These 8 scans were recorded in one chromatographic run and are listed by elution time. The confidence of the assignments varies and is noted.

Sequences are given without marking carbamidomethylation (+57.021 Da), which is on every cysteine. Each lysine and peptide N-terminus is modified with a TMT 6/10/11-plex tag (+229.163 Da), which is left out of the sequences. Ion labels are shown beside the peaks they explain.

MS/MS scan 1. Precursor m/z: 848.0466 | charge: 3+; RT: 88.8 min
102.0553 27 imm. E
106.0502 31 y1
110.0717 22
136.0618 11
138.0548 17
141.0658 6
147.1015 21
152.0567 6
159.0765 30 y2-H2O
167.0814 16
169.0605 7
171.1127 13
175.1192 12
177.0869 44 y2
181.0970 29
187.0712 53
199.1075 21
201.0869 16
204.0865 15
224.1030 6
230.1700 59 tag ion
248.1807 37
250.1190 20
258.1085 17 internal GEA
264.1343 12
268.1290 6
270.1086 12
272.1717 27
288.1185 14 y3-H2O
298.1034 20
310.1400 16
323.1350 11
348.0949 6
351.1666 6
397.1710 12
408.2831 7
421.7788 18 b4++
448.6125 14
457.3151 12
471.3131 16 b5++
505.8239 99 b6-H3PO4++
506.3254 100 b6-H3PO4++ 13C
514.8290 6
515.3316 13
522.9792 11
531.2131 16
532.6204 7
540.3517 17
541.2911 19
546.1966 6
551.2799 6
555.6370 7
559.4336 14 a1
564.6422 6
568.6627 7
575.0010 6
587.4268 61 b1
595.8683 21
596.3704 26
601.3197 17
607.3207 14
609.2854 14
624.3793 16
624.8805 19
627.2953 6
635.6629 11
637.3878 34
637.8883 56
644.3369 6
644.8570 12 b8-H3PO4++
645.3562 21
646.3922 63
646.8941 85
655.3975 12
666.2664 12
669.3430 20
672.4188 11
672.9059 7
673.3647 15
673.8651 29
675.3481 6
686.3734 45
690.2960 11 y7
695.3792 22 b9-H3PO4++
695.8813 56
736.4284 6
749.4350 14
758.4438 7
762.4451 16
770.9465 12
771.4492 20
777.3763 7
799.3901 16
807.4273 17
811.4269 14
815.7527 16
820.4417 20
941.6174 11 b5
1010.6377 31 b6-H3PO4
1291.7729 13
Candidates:
1. KPASVS[+79.9663]PT[+79.9663]TPTS[+79.9663]PTEGEAS: 40%
2. KPASVS[+79.9663]PTT[+79.9663]PTS[+79.9663]PTEGEAS: 25%
3. KPASVS[+79.9663]PT[+79.9663]TPT[+79.9663]SPTEGEAS: 5%
4. KPASVS[+79.9663]PTTPT[+79.9663]S[+79.9663]PTEGEAS: 5%
These differ only in where the modification sits.

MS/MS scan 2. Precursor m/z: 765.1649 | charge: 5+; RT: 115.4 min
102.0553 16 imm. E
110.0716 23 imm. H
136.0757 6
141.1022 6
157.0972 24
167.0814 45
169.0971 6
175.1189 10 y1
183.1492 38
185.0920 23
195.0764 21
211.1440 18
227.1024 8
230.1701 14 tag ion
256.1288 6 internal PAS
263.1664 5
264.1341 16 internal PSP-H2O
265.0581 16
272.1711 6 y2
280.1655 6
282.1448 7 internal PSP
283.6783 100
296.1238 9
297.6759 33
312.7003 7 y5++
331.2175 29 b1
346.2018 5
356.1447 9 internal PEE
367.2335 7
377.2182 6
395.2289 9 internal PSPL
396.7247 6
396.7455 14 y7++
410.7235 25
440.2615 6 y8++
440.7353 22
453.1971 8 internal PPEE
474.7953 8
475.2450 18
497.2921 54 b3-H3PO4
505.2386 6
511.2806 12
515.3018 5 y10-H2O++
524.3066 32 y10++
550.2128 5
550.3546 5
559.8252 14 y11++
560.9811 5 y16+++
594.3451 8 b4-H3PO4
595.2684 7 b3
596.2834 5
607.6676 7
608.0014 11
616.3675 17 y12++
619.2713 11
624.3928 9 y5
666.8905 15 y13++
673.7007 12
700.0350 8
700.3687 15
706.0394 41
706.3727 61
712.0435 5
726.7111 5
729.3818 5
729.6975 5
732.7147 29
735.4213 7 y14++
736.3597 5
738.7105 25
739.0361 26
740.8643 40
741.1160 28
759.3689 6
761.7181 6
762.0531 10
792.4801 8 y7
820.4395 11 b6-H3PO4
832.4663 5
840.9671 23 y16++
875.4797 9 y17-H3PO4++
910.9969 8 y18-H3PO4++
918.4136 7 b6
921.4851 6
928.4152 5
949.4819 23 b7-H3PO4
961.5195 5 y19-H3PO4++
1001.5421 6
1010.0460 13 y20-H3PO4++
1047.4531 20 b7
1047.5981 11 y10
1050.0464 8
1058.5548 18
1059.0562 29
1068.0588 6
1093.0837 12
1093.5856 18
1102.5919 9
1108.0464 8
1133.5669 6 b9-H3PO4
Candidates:
1. TPS[+79.9663]PPEEPSPLPS[+79.9663]PTAS[+79.9663]PNHTLAPASPAPVRPR: 85%
2. TPS[+79.9663]PPEEPS[+79.9663]PLPSPTAS[+79.9663]PNHTLAPASPAPVRPR: 10%
These differ only in where the modification sits.
Modifications: phosphorylation on S3, phosphorylation on S13 and phosphorylation on S17
Matched intensity: 34%

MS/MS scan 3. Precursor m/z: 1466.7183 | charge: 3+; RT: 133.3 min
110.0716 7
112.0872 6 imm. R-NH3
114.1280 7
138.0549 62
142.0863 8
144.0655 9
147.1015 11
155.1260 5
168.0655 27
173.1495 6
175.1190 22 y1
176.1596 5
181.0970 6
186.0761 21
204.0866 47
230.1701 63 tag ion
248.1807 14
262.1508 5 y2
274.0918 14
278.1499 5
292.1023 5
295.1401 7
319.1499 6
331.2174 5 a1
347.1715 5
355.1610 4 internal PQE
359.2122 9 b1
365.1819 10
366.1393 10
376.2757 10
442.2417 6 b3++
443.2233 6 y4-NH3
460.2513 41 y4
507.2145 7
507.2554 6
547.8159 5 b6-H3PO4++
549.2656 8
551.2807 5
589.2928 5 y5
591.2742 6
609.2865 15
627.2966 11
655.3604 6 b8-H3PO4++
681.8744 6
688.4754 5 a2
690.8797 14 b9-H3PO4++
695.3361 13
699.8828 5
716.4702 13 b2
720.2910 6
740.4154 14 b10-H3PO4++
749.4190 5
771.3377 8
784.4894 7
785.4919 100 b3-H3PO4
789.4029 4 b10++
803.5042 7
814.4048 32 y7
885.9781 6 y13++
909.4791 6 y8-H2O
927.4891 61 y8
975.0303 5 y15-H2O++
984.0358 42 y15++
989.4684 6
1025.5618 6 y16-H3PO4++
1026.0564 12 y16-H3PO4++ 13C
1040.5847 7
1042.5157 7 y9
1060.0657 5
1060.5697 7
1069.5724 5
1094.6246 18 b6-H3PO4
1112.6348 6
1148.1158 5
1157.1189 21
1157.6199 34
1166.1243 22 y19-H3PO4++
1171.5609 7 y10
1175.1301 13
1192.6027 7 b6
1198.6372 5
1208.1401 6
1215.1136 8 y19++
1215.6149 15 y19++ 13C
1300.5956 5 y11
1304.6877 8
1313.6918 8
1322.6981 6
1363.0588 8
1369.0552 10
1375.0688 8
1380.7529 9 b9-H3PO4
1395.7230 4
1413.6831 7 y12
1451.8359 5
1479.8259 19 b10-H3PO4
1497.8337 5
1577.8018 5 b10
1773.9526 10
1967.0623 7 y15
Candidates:
1. EKS[+79.9663]PPDQSAVPNT[+79.9663]PPST[+79.9663]PVKLEEDLPQEPTSR: 50%
2. EKSPPDQS[+79.9663]AVPNT[+79.9663]PPST[+79.9663]PVKLEEDLPQEPTSR: 40%
These differ only in where the modification sits.
Species: Mus musculus

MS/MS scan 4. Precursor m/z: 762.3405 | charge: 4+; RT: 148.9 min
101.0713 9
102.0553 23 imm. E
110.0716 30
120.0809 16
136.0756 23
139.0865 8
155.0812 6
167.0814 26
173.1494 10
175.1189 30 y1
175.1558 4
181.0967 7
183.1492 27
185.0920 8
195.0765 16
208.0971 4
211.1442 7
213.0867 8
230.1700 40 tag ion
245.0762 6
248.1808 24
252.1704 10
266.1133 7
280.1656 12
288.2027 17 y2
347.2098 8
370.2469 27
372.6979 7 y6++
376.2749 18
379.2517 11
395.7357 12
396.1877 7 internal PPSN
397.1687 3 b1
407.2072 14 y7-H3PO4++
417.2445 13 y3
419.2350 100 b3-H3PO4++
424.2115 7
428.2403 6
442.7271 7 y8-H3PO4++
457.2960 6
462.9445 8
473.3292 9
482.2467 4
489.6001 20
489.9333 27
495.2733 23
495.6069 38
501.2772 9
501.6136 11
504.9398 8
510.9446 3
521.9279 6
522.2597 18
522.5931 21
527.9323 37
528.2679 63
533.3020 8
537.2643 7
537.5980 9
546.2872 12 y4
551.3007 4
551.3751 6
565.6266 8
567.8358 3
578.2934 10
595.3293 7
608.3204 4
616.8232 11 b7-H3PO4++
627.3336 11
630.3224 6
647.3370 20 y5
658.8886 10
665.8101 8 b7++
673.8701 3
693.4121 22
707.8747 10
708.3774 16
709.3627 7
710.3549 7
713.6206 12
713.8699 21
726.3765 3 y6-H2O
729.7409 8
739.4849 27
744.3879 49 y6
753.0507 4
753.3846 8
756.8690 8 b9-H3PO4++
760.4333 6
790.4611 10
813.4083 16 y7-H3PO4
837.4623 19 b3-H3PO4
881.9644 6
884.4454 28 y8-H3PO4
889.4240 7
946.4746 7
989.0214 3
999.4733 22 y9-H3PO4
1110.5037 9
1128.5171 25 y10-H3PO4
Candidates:
1. S[+79.9663]KT[+79.9663]PPSNLS[+79.9663]PIEDAS[+79.9663]PTEELR: 85%
2. S[+79.9663]KTPPS[+79.9663]NLS[+79.9663]PIEDAS[+79.9663]PTEELR: 5%
These differ only in where the modification sits.
Modifications: phosphorylation on S1, phosphorylation on T3, phosphorylation on S9 and phosphorylation on S15
Matched intensity: 34%
Species: Mus musculus

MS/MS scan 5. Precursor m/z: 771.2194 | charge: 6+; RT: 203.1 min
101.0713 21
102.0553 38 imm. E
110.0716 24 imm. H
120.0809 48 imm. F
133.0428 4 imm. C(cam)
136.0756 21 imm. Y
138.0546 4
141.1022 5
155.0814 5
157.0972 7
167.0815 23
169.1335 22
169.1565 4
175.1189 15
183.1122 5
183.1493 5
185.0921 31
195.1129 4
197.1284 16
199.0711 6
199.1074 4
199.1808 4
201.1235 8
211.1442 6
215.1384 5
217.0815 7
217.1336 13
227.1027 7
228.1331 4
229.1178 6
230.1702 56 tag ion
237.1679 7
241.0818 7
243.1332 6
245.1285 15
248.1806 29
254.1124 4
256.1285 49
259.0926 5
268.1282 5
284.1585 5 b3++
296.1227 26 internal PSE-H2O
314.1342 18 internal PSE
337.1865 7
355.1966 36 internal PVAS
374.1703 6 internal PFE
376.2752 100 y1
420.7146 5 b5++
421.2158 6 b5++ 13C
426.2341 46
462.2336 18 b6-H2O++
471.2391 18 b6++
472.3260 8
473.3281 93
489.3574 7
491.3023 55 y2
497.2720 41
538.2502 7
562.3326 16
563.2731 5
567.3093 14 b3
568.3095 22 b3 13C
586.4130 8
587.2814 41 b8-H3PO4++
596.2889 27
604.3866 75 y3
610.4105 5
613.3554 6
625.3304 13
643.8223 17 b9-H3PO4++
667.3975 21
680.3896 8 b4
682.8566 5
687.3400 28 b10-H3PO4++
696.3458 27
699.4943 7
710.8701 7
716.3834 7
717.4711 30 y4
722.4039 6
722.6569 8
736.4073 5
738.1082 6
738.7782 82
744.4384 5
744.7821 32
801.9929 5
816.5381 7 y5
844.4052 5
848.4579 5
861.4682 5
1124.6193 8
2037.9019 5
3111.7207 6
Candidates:
1. AEHICTYS[+79.9663]LSPSELPVASVEKDS[+79.9663]PESPFEVIIDK picked at isotope +1: 15%
2. AEHICTYS[+79.9663]LSPSELPVASVEKDSPES[+79.9663]PFEVIIDK picked at isotope +1: 15%
3. AEHICT[+79.9663]YSLSPSELPVASVEKDS[+79.9663]PESPFEVIIDK picked at isotope +1: 10%
4. AEHICT[+79.9663]YSLSPSELPVASVEKDSPES[+79.9663]PFEVIIDK picked at isotope +1: 10%
These differ only in where the modification sits.

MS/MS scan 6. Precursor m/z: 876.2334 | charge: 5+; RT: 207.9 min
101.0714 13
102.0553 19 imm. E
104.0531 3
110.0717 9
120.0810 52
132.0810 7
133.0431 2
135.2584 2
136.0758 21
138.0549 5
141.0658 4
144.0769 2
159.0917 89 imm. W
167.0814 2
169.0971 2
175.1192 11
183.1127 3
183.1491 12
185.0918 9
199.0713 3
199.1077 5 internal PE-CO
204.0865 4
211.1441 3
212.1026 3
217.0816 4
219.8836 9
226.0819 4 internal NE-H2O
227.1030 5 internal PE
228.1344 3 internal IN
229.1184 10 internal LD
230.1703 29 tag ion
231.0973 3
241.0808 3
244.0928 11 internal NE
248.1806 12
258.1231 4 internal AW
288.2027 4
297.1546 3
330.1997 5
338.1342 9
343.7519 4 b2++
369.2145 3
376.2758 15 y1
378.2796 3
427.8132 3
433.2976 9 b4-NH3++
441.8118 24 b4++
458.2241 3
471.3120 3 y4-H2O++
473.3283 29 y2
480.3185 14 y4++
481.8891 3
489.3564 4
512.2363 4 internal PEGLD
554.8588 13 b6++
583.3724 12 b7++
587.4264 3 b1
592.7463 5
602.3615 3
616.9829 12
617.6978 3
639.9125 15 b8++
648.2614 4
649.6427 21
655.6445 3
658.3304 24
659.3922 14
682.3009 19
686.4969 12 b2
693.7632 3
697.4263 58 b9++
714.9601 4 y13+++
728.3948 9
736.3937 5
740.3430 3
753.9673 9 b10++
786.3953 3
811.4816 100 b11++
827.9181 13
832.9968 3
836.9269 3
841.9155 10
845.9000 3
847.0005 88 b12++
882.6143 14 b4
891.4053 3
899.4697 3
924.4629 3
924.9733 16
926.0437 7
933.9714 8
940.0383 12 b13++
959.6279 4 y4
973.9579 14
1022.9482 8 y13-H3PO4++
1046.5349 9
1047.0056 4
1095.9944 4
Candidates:
1. KVPVPEGLDLDAWINEPPS[+79.9663]DS[+79.9663]ES[+79.9663]EDEKPK: 85%
Modifications: phosphorylation on S19, phosphorylation on S21 and phosphorylation on S23
Matched intensity: 57%
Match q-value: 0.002
Species: Mus musculus

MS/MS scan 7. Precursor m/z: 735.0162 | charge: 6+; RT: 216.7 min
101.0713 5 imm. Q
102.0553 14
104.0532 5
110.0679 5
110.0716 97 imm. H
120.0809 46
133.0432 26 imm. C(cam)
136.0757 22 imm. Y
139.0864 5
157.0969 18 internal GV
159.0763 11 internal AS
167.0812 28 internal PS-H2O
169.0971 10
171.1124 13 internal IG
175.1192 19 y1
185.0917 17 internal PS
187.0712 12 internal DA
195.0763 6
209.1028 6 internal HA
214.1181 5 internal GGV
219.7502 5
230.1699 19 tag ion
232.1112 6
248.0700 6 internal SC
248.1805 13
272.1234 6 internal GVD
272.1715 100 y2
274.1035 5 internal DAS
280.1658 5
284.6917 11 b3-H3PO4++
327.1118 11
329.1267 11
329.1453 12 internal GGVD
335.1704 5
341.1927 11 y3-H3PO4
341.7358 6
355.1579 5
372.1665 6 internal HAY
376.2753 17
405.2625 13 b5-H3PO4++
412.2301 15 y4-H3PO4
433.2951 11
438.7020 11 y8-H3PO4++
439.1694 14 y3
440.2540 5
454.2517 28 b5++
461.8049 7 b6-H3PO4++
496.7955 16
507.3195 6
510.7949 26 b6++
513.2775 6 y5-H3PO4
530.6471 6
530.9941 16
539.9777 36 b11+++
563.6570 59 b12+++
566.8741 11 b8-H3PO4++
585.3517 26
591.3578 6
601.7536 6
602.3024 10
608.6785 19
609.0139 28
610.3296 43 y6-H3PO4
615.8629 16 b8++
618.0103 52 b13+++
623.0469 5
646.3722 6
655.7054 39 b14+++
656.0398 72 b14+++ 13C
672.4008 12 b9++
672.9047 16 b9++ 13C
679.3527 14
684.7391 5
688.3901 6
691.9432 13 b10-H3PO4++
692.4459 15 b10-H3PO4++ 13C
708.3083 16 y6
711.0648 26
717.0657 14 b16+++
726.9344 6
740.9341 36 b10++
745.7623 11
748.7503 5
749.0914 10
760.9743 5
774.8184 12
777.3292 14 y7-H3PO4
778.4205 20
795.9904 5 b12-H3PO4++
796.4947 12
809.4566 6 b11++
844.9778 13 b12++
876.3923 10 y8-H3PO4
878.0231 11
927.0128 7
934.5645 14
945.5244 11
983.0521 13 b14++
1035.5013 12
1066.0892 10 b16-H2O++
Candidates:
1. RLS[+79.9663]LQLPILHHAYLPSIGGVDASCVS[+79.9663]PCVS[+79.9663]PTAS[+79.9663]PR: 45%
2. RLS[+79.9663]LQLPILHHAYLPS[+79.9663]IGGVDASCVSPCVS[+79.9663]PTAS[+79.9663]PR: 35%
3. RLS[+79.9663]LQLPILHHAYLPSIGGVDAS[+79.9663]CVSPCVS[+79.9663]PTAS[+79.9663]PR: 10%
These differ only in where the modification sits.
Species: Mus musculus

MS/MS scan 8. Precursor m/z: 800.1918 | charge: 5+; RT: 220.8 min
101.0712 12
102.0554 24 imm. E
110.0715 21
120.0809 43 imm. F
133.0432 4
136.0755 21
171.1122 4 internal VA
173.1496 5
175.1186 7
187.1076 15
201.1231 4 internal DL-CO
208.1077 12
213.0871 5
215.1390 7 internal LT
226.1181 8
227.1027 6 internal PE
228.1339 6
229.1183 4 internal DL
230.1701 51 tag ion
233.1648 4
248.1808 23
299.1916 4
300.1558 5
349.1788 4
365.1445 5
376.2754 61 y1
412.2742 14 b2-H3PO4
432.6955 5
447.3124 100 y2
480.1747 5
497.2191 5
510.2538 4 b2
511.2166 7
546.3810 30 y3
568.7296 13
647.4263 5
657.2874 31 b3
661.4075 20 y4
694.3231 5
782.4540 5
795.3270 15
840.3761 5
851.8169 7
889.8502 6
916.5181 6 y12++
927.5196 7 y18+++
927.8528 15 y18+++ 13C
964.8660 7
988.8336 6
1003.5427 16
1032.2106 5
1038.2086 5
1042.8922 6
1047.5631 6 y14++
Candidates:
1. S[+79.9663]LM[+15.9949]S[+79.9663]S[+79.9663]PEDLTKDFEELKAEEIDVAK: 70%
2. S[+79.9663]LM[+15.9949]SS[+79.9663]PEDLT[+79.9663]KDFEELKAEEIDVAK: 15%
These differ only in where the modification sits.
Species: Mus musculus

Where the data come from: Sample from Mus musculus. Conditions of this sample: method: TMT labelled, phosphopeptide enrichment, LC-MS/MS. Proteins were proteolysed with trypsin. Fragment ions were generated by HCD.